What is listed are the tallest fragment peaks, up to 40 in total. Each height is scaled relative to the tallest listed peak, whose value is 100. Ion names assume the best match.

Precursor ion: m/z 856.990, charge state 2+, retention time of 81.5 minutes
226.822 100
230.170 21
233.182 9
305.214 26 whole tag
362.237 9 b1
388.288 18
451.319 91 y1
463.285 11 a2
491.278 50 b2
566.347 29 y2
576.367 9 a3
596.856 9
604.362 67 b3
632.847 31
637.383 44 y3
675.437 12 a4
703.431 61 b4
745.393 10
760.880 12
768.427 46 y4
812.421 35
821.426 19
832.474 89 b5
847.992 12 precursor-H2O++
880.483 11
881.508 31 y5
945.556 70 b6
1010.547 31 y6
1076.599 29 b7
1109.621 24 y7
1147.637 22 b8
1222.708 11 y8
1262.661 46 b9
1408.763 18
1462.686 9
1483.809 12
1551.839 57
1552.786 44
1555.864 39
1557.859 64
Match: [+304.2071]-GELVELMADK[+304.2071], probability 99%
PTMs: a TMTpro tag on the N-terminus and a TMTpro tag on K10; Monoisotopic mass: 1711.9676 Da; Backbone bonds with an ion: 9 of 9; Neutral mass: 1711.965 Da; Residues the ladder does not order: none

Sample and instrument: enzyme=trypsin. Measurements were performed with Orbitrap Fusion Lumos as the instrument.